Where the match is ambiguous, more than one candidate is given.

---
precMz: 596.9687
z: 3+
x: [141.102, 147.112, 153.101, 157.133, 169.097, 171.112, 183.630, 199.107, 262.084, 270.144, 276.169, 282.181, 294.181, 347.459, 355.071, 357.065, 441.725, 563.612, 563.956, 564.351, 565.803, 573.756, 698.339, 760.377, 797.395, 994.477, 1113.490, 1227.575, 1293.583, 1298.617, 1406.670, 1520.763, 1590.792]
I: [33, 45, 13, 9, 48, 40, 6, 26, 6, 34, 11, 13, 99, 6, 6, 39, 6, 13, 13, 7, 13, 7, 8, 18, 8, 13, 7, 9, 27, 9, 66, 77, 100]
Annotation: 147.11 = y1 +K, 294.18 = y2 +F, 573.76 = y9^2+, 1293.58 = y10 +F, 1406.67 = y11 +I, 760.38 = y12^2+ +L, 1590.79 = y13 +A, 199.11 = b2 +TP, 270.14 = b3 +A, 276.17 = y2-H2O, 171.11 = a2, 141.10 = int. PA-CO, 169.10 = int. PA, 282.18 = int. PAL
Possible peptides:
- TPALIFEH[Carbamidomethyl]VNNSDFK - 0.65
- TPALIFE[Carbamidomethyl]HVNNSDFK - 0.05

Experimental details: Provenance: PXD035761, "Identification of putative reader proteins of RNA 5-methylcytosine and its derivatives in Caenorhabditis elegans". Organism(s): Caenorhabditis elegans. Sample details: material: whole worm lysate, RNA bait pulldown; time: gravid adult; medium: NGM plates with E. coli HB101. Proteins were proteolysed with trypsin. The peptides were measured on Q Exactive. The software merged each recognised isotope cluster into one peak at charge 1.